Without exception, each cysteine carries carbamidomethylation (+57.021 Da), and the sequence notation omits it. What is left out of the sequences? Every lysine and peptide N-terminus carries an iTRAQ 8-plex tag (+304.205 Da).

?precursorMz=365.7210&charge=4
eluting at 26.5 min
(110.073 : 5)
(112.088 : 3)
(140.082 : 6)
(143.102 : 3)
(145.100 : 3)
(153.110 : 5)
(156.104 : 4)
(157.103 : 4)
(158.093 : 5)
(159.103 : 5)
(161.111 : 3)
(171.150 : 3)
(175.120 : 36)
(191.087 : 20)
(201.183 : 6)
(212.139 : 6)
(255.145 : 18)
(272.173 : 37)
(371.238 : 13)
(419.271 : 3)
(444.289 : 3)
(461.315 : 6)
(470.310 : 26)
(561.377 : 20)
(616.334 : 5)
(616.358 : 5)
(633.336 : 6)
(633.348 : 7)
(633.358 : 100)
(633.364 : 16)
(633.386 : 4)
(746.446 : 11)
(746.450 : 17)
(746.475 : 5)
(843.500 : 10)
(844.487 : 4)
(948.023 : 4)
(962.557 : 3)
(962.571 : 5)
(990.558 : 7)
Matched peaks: 175.120: y1, 272.173: y2, 371.238: y3, 470.310: y4, 461.315: b1, 633.364: b3, 746.446: b4, 843.500: b5, 158.093: y1-NH3, 255.145: y2-NH3, 616.334: b3-NH3, 112.088: imm. R-NH3
Rank 1: RGDLPFVVPR
Reliability: almost certain, 99%
Also possible: nothing close
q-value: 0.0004 | Source protein: Myosin-9 (MYH9, A0ABI7YXZ1) | Protein's organism: Felis catus | Neutral mass: 1458.855 Da | Order taken from the database: G2-D3

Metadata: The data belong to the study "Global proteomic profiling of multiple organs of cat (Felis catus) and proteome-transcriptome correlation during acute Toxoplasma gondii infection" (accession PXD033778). The sample is from Felis catus. The sample: time: 7 days post-infection. Proteolysis: trypsin. Acquisition was done on TripleTOF 5600.